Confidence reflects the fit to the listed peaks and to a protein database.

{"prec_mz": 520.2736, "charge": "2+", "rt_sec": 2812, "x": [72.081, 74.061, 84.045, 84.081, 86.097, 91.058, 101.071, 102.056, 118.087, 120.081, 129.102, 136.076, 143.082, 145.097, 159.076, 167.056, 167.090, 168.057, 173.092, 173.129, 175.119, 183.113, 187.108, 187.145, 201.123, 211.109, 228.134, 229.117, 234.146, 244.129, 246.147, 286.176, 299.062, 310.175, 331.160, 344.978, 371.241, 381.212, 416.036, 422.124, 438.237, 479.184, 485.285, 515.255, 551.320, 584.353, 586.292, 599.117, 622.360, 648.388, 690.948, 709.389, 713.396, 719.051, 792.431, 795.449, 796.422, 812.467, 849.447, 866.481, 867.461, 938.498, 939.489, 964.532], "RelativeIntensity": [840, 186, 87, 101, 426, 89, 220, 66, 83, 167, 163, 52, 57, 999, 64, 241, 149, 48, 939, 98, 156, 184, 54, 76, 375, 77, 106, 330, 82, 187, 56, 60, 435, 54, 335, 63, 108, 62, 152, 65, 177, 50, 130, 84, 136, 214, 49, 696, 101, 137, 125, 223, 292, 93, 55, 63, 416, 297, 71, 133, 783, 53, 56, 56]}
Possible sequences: {"TAASSALGFSK": "near certain, 99%"}
Mods: none
Theoretical neutral mass: 1038.5346 Da
Intensity explained: 46%
Bonds covered: 9 of 10
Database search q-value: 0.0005
Protein match: Histone-lysine N-methyltransferase NSD2 (NSD2, O96028)
Organism: Homo sapiens
Observed mass: 1038.533 Da
Residues whose order the peaks leave open: S10-K11
Annotated peaks: a1 at 74.06, K-NH3 immonium at 84.08, L/I immonium at 86.10, F immonium at 120.08, y1-H2O at 129.10, internal AA at 143.08, a2 at 145.10, internal AS at 159.08, b2 at 173.09, y2 at 234.15, b3 at 244.13, b4 at 331.16, y3 at 381.21, y4 at 438.24, y5 at 551.32, y6 at 622.36, y7 at 709.39, y8 at 796.42, y9-H2O at 849.45, y9 at 867.46, y10 at 938.50

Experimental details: This sample is of Homo sapiens origin. Sample conditions: extract: MHC class I immunoprecipitated peptides. The workflow contained no protease digestion step. The instrument was orbitrap.